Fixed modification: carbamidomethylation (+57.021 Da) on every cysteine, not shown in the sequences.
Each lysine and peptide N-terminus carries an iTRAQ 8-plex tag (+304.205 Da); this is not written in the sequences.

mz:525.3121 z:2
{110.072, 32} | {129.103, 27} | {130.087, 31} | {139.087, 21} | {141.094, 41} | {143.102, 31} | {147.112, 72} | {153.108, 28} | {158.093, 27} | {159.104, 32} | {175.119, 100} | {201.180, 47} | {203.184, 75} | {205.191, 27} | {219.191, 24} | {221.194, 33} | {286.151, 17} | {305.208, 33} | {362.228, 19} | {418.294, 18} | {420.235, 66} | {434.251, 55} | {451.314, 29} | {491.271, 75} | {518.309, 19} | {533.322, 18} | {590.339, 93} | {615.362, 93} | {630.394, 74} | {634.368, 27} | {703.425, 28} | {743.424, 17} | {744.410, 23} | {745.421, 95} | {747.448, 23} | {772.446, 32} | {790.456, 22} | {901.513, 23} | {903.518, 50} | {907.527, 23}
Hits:
* DLTLAGR 98%
Modified residues: only the fixed ones
Chemical formula: C38[13C]7H80N13[15N]O14
Neutral mass: 1048.610 Da
Residues the ladder does not order: A5-G6
Fragment ions: 158.093 y1-NH3, 175.119 y1, 286.151 y3-NH3, 420.235 b1, 533.322 b2, 630.394 y6, 634.368 b3, 747.448 b4

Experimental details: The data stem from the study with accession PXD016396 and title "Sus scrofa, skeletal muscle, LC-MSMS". Organism: Sus scrofa domesticus. Experimental condition: run type: fraction series; strain: Duroc x Landrace x Large White crossbred; material: longissimus dorsi skeletal muscle; multiplexed diets: control (1.31% lysine), lysine deficiency (0.83% lysine), lysine rescue, pooled reference; fraction: 14. Proteins were proteolysed with trypsin. Instrument = Orbitrap Fusion; fragmentation = HCD.